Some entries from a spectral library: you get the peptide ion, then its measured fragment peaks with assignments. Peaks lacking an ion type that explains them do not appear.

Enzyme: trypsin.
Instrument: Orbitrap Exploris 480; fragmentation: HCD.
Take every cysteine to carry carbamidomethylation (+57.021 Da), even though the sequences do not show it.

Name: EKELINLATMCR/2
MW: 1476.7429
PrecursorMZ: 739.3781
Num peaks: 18
133.043 5 C(cam) immonium
175.119 100 y1
240.134 31 b2-H2O
258.144 14 b2
369.177 13 b3-H2O
371.228 5 internal KEL
387.188 17 b3
466.190 6 y3
482.259 9 b4-H2O
500.270 6 b4
567.237 14 y4
638.274 23 y5
730.369 8 prec-H2O++
751.356 15 y6
865.401 66 y7
978.486 35 y8
1091.566 22 y9
1220.609 29 y10
Reliability: firm

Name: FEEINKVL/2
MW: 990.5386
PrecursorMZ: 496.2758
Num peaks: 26
120.081 100 F immonium
132.102 9 y1
228.134 2 internal IN
231.170 3 y2
243.145 19 internal NK
249.123 50 a2
259.092 3 internal EE
277.118 23 b2
339.167 2 internal EIN-H2O
342.213 6 internal NKV
356.228 3 internal INK
357.175 2 internal EIN
359.264 4 y3
372.682 2 b6-NH3++
406.160 10 b3
455.297 6 y4-H2O
473.307 4 y4
485.270 3 internal EINK
519.244 1 b4
586.391 2 y5
697.423 1 y6-H2O
698.410 2 y6-NH3
715.435 5 y6
826.464 2 y7-H2O
844.480 2 y7
860.447 3 b7
Reliability: firm